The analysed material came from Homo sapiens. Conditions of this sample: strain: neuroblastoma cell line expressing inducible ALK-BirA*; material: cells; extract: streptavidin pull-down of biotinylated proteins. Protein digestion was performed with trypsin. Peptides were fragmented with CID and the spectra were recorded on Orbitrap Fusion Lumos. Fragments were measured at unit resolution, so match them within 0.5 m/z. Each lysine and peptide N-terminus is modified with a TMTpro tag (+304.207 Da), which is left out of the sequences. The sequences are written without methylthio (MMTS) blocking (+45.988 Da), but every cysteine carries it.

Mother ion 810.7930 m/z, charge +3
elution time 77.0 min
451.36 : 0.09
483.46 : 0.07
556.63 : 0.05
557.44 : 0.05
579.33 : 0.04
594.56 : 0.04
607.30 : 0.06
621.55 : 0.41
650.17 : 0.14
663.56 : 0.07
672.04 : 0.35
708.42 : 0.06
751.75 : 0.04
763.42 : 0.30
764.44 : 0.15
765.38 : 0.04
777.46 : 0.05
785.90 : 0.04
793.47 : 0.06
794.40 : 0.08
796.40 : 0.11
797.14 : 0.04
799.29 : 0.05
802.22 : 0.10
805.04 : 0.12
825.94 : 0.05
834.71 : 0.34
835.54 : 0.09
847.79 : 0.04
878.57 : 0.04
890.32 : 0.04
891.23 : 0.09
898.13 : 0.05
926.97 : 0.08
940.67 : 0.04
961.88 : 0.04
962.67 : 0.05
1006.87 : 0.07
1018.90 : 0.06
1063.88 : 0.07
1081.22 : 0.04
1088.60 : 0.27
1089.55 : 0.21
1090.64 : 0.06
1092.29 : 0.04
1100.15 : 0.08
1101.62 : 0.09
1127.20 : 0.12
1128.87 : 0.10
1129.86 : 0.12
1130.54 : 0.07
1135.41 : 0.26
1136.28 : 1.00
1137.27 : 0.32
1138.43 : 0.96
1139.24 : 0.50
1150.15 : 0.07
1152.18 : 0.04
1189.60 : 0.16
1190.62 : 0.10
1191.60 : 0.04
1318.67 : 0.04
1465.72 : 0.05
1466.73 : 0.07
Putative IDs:
- NNKFETPLDLAALYGR	99%
Chemical formula: C98[13C]14H178N24[15N]4O31; Calculated mass: 2429.3564 Da; Precursor mass error: +0.3 ppm; Intensity explained: 36%; Cleavages seen: 10 of 15; From protein: Ankyrin repeat and SAM domain-containing protein 1A (ANKS1A, Q92625); Protein positions: 179-194; Precursor neutral mass: 2429.357 Da; Residues the ladder does not order: N1-K3, P7-L8, A12-Y14
Labelled peaks: 579.33 = y5, 650.17 = y6, 763.42 = y7, 878.57 = y8, 1088.60 = y10, 1189.60 = y11, 1318.67 = y12, 1465.72 = y13, 483.46 = b3++, 621.55 = b5++, 672.04 = b6++, 834.71 = b9++, 891.23 = b10++, 1100.15 = b14++, 1128.87 = b15++, 805.04 = parent-H2O+++, 764.44 = y7 M+1, 1089.55 = y10 M+1, 1190.62 = y11 M+1